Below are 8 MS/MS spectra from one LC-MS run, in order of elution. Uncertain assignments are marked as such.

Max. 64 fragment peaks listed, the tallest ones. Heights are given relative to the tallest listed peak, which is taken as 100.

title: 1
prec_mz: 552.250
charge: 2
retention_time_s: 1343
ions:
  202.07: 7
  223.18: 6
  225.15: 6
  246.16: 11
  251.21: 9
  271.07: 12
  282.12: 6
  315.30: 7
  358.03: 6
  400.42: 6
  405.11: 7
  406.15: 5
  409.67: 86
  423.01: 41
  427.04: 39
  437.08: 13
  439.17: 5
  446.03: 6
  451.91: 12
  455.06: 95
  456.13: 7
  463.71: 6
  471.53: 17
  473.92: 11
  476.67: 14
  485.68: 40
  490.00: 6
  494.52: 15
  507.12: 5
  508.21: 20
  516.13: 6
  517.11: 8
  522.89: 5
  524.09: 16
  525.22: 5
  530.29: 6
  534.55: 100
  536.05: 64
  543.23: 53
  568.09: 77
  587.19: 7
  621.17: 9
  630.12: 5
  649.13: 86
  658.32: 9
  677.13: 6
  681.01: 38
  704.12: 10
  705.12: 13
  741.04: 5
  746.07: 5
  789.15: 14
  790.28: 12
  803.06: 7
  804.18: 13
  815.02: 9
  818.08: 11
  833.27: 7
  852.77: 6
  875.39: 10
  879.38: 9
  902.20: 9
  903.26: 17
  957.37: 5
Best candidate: GC[+125.0477]HILPSHD
Certainty: 99%
Elemental formula: C47H70N14O15S
Measured neutral mass: 1102.485 Da
Cleavage: one end was not made by the enzyme
Order not shown by the fragments: none
Fragment matches:
m/z 455.06: y4+
m/z 649.13: b5+
m/z 409.67: y7++
m/z 568.09: y5+
m/z 536.05: b4+
m/z 543.23: parent-H2O++
m/z 423.01: b3+
m/z 485.68: b8++
m/z 681.01: y6+
m/z 524.09: y8++
m/z 437.08: y4-H2O+
m/z 271.07: y2+
m/z 621.17: a5+
m/z 456.13: y4+ isotope
m/z 405.11: b3-H2O+
m/z 833.27: b7+
m/z 358.03: y3+
m/z 746.07: b6+

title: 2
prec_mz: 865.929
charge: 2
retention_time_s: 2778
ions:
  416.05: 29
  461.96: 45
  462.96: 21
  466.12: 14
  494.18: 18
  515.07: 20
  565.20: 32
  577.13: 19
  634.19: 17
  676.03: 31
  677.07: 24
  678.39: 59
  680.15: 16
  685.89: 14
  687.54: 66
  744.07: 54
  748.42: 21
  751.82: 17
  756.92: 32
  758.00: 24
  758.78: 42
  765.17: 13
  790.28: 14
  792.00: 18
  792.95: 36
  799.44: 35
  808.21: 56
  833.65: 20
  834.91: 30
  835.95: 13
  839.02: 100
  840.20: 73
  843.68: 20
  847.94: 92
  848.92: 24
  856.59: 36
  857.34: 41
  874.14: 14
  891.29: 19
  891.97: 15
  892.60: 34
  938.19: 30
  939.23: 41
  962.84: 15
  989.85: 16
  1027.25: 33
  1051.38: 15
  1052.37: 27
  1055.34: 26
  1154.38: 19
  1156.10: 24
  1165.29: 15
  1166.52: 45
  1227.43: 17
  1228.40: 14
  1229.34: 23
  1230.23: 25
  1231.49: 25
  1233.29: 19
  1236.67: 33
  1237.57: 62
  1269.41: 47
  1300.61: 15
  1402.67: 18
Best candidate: DQLHAN[+0.9840]LVYVDGTER
Certainty: 80%
Close rivals: DQLHANLVYVDGTER with an M+1 precursor [10%]
Measured neutral mass: 1729.843 Da
Fragment matches for the first candidate:
m/z 839.02: y7+
m/z 687.54: y12++
m/z 1237.57: y11+
m/z 808.21: y14++
m/z 744.07: y13++
m/z 1269.41: b11+
m/z 1166.52: y10+
m/z 461.96: y4+
m/z 856.59: parent-H2O++
m/z 565.20: b5+
m/z 676.03: y6+
m/z 938.19: y8+
m/z 1055.34: b9+
m/z 577.13: y5+
m/z 1154.38: b10+
m/z 494.18: b4+
m/z 680.15: b6+
m/z 1051.38: y9+
m/z 874.14: b8-H2O+
m/z 466.12: a4+

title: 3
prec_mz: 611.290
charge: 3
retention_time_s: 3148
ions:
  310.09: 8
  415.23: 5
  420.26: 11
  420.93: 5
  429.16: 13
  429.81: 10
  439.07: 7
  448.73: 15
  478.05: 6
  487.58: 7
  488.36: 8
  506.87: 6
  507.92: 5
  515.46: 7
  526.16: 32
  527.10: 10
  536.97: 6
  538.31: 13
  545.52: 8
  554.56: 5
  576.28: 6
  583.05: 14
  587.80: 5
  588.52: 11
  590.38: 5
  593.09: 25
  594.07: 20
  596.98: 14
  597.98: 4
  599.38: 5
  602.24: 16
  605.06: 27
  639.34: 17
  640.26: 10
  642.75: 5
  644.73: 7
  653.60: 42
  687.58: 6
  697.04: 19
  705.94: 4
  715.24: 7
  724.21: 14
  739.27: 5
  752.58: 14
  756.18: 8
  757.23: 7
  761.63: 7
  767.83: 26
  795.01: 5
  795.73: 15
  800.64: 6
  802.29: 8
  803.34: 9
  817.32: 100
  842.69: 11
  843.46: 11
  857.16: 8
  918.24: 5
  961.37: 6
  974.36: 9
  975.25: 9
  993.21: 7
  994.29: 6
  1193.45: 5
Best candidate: HVQIDYTGDYISEYK with an M+1 precursor
Certainty: 99%
Elemental formula: C83H119N19O28
Measured neutral mass: 1830.848 Da (M+1 peak)
Order not shown by the fragments: H1-D5, G8-D9
Fragment matches:
m/z 653.60: b11++
m/z 526.16: y4+
m/z 605.06: parent-H2O+++
m/z 593.09: b5+
m/z 697.04: b12++
m/z 639.34: y5+
m/z 448.73: b8-H2O++
m/z 596.98: b10++
m/z 429.16: b7++
m/z 538.31: y9++
m/z 420.26: b7-H2O++
m/z 842.69: b14++
m/z 527.10: y4+ isotope
m/z 974.36: y8+
m/z 802.29: y6+
m/z 756.18: b6+
m/z 310.09: y2+
m/z 515.46: b9++
m/z 487.58: y8++
m/z 439.07: y3+
m/z 576.28: b5-NH3+
m/z 739.27: b6-NH3+

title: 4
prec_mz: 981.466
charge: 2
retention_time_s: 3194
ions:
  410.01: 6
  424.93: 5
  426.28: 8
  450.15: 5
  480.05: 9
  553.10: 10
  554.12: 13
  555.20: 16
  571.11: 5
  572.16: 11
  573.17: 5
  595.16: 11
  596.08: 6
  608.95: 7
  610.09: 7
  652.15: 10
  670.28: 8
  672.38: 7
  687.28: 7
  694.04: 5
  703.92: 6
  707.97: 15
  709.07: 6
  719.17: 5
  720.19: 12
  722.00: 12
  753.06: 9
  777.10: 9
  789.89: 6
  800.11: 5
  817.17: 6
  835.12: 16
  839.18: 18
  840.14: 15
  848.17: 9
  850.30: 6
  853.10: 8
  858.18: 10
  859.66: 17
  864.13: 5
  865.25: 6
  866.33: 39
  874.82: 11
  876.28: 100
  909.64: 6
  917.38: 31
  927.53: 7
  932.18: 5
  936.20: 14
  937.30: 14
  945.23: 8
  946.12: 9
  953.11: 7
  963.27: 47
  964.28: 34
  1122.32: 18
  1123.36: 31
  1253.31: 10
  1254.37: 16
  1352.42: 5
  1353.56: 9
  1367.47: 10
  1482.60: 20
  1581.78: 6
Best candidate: SGVHVEVMPVTDDSPYTK with an M+1 precursor
Certainty: 35%
Measured neutral mass: 1960.917 Da (M+1 peak)
Fragment matches:
m/z 839.18: b8+
m/z 1122.32: y10+
m/z 936.20: b9+
m/z 595.16: y5+
m/z 1253.31: y11+
m/z 480.05: b5+
m/z 850.30: y15-H2O++
m/z 596.08: y5+ isotope
m/z 1352.42: y12+

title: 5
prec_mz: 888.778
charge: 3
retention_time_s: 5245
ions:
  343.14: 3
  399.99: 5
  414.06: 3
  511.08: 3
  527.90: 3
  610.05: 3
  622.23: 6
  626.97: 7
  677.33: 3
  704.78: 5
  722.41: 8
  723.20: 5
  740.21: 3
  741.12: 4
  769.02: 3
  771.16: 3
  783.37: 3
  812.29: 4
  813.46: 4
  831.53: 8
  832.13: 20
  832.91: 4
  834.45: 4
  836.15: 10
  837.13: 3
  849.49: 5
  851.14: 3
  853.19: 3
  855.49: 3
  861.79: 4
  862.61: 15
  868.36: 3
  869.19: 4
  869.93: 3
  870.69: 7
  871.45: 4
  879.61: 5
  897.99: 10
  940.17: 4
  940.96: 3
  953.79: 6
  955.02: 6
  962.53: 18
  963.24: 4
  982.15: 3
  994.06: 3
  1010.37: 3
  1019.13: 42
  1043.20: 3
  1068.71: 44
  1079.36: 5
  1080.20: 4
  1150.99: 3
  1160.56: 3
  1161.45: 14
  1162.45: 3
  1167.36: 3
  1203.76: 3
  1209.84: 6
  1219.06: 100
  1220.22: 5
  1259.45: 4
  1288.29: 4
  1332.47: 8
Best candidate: VQDGQVLEAGDELTEGSVNPHDILK with an M+1 precursor
Certainty: 99%
Elemental formula: C113H183N31O43
Measured neutral mass: 2663.312 Da (M+1 peak)
Order not shown by the fragments: V1-Q2, G10-V18, N19-K25
Fragment matches:
m/z 1219.06: y23++
m/z 1068.71: y20++
m/z 1019.13: y19++
m/z 962.53: y18++ or b19-H2O++
m/z 862.61: y16++
m/z 1161.45: y22++
m/z 897.99: y17++
m/z 836.15: y7+
m/z 399.99: b4+
m/z 940.17: b9+
m/z 869.19: b8+
m/z 837.13: y7+ isotope
m/z 343.14: b3+
m/z 740.21: b7+
m/z 610.05: b6-NH3+

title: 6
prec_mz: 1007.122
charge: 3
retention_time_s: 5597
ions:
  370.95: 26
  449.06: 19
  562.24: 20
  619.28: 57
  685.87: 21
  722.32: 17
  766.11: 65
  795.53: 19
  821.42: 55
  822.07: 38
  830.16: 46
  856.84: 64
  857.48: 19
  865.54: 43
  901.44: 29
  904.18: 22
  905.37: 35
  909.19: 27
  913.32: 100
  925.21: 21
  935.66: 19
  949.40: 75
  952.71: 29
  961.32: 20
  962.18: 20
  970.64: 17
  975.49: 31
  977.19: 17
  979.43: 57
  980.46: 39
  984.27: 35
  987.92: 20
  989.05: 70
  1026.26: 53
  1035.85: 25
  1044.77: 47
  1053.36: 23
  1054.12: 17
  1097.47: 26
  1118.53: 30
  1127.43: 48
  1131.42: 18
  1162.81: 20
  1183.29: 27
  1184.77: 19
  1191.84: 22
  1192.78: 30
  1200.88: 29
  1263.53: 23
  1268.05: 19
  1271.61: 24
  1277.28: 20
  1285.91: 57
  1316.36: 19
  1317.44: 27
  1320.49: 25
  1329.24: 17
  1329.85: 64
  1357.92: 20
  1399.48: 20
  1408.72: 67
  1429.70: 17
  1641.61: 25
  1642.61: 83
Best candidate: GIASM[+15.9949]HC[+125.0477]SANTNMEGTSSAIFFGLSGTGK with an M+2 precursor
Certainty: 40%
Close rivals: GIASMHC[+125.0477]SANTNM[+15.9949]EGTSSAIFFGLSGTGK with an M+2 precursor [25%]; GIASMHC[+125.0477]SANTN[+0.9840]M[+15.9949]EGTSSAIFFGLSGTGK with an M+1 precursor [15%]; GIASMHC[+125.0477]SAN[+0.9840]TNM[+15.9949]EGTSSAIFFGLSGTGK with an M+1 precursor [10%]
Measured neutral mass: 3018.344 Da (M+2 peak)
Fragment matches for the first candidate:
m/z 913.32: y9+
m/z 766.11: y8+
m/z 619.28: y7+
m/z 1026.26: y10+
m/z 952.71: y19++
m/z 1097.47: y11+
m/z 1271.61: y13+ or y24++
m/z 1053.36: b20++
m/z 562.24: y6+
m/z 961.32: b18++
m/z 449.06: y5+
m/z 1429.70: y15+

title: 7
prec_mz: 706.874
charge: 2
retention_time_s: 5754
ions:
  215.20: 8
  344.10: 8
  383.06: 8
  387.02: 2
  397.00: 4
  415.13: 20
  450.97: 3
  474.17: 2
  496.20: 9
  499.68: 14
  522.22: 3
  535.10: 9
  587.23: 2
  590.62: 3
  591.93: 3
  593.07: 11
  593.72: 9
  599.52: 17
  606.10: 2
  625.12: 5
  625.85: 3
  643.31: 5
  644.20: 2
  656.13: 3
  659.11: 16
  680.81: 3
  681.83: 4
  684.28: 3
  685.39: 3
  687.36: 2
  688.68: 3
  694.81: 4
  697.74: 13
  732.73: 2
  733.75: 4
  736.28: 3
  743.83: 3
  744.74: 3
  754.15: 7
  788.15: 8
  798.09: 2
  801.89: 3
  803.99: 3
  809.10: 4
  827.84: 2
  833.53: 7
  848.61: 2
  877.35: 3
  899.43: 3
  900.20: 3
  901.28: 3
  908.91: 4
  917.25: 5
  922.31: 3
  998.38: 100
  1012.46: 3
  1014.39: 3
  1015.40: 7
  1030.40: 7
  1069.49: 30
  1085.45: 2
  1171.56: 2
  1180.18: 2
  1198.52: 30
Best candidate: TLEAPLEYINLH
Certainty: 99%
Elemental formula: C65H101N15O20
Measured neutral mass: 1411.733 Da
Cleavage: one end was not made by the enzyme
Order not shown by the fragments: T1-L2, P5-L6, N10-H12
Fragment matches:
m/z 998.38: y8+
m/z 1198.52: y10+
m/z 1069.49: y9+
m/z 415.13: b4+
m/z 599.52: y10++
m/z 659.11: y5+
m/z 499.68: y8++
m/z 697.74: parent-H2O++
m/z 496.20: y4+
m/z 535.10: y9++
m/z 215.20: b2+
m/z 344.10: b3+
m/z 788.15: y6+
m/z 383.06: y3+
m/z 754.15: b7+
m/z 1030.40: b9+
m/z 917.25: b8+
m/z 625.12: b6+
m/z 397.00: b4-H2O+
m/z 899.43: b8-H2O+
m/z 1012.46: b9-H2O+
m/z 736.28: b7-H2O+
m/z 387.02: a4+

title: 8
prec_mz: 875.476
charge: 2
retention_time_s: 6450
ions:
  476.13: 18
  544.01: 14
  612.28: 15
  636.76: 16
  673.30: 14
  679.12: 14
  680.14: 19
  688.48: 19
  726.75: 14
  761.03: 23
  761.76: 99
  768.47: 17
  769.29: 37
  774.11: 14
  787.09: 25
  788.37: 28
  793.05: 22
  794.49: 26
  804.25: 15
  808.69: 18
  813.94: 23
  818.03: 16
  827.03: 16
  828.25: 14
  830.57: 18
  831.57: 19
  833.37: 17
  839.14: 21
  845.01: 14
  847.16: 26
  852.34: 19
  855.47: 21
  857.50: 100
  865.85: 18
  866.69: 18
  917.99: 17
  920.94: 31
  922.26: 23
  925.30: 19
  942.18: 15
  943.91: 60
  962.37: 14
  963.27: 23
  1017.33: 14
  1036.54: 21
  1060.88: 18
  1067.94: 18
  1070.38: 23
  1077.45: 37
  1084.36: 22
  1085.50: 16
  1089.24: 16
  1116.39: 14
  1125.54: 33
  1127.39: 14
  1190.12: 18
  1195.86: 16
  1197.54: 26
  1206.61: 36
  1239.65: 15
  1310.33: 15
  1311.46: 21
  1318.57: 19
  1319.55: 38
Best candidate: IVLLDGDTLNFSNISK with an M+1 precursor
Certainty: 30%
Measured neutral mass: 1748.937 Da (M+1 peak)
Fragment matches:
m/z 769.29: y14++
m/z 1036.54: b10-H2O+
m/z 865.85: parent-H2O++

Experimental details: The protease here was trypsin. Fragment spectra were generated by CID and measured on Orbitrap Fusion Lumos. Fragment masses are of low resolution, good to about 0.5 m/z.